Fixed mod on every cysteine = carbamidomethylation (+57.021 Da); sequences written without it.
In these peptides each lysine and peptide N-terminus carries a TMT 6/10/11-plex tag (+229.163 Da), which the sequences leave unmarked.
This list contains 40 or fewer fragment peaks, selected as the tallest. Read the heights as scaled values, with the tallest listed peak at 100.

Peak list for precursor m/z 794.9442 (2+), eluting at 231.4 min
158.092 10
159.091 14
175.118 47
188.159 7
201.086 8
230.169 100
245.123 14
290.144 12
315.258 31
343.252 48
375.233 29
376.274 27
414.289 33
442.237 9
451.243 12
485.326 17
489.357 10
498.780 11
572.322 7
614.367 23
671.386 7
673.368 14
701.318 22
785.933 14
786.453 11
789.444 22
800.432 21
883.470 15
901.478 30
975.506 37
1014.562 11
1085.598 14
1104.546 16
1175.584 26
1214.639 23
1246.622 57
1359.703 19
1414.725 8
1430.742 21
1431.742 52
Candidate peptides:
* LAAEGETLAEISR - 99%
Elemental formula: C65[13C]4H118N17[15N]O24
Calculated mass: 1587.8671 Da
Mass error: +4.2 ppm
Cleavages seen: 11 of 12
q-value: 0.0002
Measured neutral mass: 1587.874 Da
Ion assignments:
* 158.09 = y1-NH3
* 175.12 = y1
* 201.09 = internal-AE
* 230.17 = whole tag
* 245.12 = y2-NH3
* 315.26 = a1
* 343.25 = b1
* 375.23 = y3
* 414.29 = b2
* 485.33 = b3
* 614.37 = b4
* 671.39 = b5
* 785.93 = parent-H2O^2+
* 789.44 = y7
* 800.43 = b6
* 883.47 = b7-H2O
* 901.48 = b7
* 975.51 = y9
* 1014.56 = b8
* 1085.60 = b9
* 1104.55 = y10
* 1175.58 = y11
* 1214.64 = b10
* 1246.62 = y12

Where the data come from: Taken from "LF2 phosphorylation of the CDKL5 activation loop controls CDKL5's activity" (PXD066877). Sample: Chlamydomonas reinhardtii. Conditions of this sample: method: TMT 6-plex, Q Exactive Plus. Digestion: trypsin. The method of fragmentation was HCD.